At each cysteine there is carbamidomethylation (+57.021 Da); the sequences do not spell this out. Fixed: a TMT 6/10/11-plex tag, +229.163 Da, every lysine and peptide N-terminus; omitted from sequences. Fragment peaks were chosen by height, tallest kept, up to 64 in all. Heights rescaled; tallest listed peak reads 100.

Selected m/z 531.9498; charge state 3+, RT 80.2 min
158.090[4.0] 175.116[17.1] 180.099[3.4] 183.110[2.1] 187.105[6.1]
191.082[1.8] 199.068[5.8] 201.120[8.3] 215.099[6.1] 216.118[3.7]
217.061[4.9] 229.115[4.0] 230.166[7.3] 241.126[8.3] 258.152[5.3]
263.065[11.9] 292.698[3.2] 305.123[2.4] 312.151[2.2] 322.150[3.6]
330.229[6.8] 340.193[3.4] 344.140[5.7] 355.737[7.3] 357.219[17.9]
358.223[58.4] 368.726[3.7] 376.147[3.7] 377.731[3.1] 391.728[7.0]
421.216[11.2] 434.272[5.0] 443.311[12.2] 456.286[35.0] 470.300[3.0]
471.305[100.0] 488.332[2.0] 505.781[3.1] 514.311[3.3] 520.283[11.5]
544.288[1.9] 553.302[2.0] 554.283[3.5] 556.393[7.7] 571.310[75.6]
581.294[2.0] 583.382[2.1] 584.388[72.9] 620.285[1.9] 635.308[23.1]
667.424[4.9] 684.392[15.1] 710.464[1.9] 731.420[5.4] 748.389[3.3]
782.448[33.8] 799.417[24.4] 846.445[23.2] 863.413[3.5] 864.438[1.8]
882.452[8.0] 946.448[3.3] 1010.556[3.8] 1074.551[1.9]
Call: QLLM[Oxidation]DLDVVM[Oxidation]R, probability 99%
Formula: C65[13C]4H121N16[15N]O21S2 | Explained intensity: 86% | Cleavages seen: 10 of 10 | Protein match: Dual specificity mitogen-activated protein kinase kinase 4 (Map2k4, P47809)
Peak assignments:
158.090 y_1-NH3
175.116 y_1
187.105 internal DV-CO
201.120 internal DL-CO
215.099 internal DV
229.115 internal DL
230.166 tag ion
258.152 y_2-CH4SO
263.065 internal M[Oxidation]D
305.123 y_2-NH3
322.150 y_2
330.229 a_1
344.140 internal DLD
357.219 y_3-CH4SO
358.223 b_1
376.147 internal LM[Oxidation]D
421.216 y_3
443.311 a_2
456.286 y_4-CH4SO
471.305 b_2
520.283 y_4
556.393 a_3
571.310 y_5-CH4SO
584.388 b_3
635.308 y_5
667.424 b_4-CH4SO
684.392 y_6-CH4SO
731.420 b_4
748.389 y_6
782.448 b_5-CH4SO
799.417 y_7-CH4SO
846.445 b_5
863.413 y_7
946.448 y_8-CH4SO
1010.556 b_7-CH4SO
1074.551 b_7

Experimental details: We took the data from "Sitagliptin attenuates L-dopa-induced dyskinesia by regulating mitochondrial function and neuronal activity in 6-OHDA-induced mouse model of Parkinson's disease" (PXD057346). The specimen is from Mus musculus. Conditions of this sample: run type: fraction series; material: striatum; mixed conditions: vehicle + L-dopa and sitagliptin + L-dopa; fraction: fraction 01. Proteins were cut into peptides with trypsin. Fragment spectra were generated by HCD and measured on Orbitrap Exploris 240.